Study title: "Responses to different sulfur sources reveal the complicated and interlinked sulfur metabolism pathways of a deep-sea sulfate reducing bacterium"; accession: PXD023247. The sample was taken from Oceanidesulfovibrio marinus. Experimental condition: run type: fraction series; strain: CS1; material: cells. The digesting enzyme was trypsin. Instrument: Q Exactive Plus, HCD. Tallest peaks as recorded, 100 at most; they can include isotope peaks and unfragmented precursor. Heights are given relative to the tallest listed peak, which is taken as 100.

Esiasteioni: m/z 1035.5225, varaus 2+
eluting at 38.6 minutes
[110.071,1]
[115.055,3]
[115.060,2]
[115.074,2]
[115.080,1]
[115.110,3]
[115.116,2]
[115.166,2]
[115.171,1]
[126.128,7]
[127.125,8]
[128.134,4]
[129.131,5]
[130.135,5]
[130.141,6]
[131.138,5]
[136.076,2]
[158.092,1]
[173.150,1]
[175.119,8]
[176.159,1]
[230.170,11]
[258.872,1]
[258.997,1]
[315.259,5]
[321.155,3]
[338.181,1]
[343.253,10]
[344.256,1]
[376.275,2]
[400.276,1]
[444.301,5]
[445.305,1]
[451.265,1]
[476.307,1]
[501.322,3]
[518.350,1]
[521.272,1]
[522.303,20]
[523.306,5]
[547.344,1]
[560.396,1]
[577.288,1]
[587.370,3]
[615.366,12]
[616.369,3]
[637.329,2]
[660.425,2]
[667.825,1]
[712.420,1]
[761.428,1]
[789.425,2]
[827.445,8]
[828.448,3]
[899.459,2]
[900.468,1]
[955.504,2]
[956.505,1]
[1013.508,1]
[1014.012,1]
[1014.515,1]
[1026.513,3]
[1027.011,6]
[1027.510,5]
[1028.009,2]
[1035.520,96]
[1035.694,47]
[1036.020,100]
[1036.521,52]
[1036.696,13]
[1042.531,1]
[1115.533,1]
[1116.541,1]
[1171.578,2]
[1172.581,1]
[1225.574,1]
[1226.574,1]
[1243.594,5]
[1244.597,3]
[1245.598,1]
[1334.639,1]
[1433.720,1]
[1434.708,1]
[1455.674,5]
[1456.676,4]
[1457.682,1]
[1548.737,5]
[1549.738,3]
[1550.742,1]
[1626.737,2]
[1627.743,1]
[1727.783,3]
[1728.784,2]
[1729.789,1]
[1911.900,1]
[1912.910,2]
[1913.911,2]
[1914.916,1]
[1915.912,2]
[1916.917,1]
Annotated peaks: 175.119 y1 +R, 338.181 y2 +Y, 451.265 y3 +L, 522.303 y4 +A, 637.329 y5 +D, 899.459 y7 +YV, 1115.533 y9 +SE, 1243.594 y10 +Q, 1455.674 y12 +PD, 1626.737 y14 +GN, 1727.783 y15 +T, 343.253 b1 +[+229.1629]-L, 444.301 b2 +T, 501.322 b3 +G, 615.366 b4 +N, 712.420 b5 +P, 827.445 b6 +D, 955.504 b7 +Q, 1042.531 b8 +S, 1171.578 b9 +E, 1334.639 b10 +Y, 1433.720 b11 +V, 1548.737 b12 +D, 158.092 y1-NH3, 321.155 y2-NH3, 1225.574 y10-H2O, 1226.574 y10-NH3, 315.259 a1, 587.370 a4, 1026.513 precursor-H2O 2+, 1027.011 precursor-NH3 2+, 1035.520 precursor 2+, 136.076 Y immonium, 230.170 cleaved tag, 126.128 reporter ion, 127.125 reporter ion, 128.134 reporter ion, 129.131 reporter ion, 130.135 reporter ion, 130.141 reporter ion, 131.138 reporter ion, 344.256 b1 M+1, 445.305 b2 M+1, 523.306 y4 M+1, 616.369 b4 M+1, 828.448 b6 M+1, 900.468 y7 M+1, 956.505 b7 M+1, 1027.510 precursor-NH3 2+ M+1, 1028.009 precursor-NH3 2+ M+2, 1036.020 precursor 2+ M+1, 1036.521 precursor 2+ M+2, 1116.541 y9 M+1, 1172.581 b9 M+1, 1244.597 y10 M+1, 1245.598 y10 M+2, 1456.676 y12 M+1, 1457.682 y12 M+2, 1549.738 b12 M+1, 1550.742 b12 M+2, 1627.743 y14 M+1, 1728.784 y15 M+1, 1729.789 y15 M+2
Likeliest peptide: [+229.1629]-LTGNPDQSEYVDALYR (confident, 99%)
Modifications: a TMT 6/10/11-plex tag on the N-terminus | Molecular formula: C88[13C]4H141N22[15N]O31 | Taxon: Oceanidesulfovibrio marinus | Neutral mass: 2069.030 Da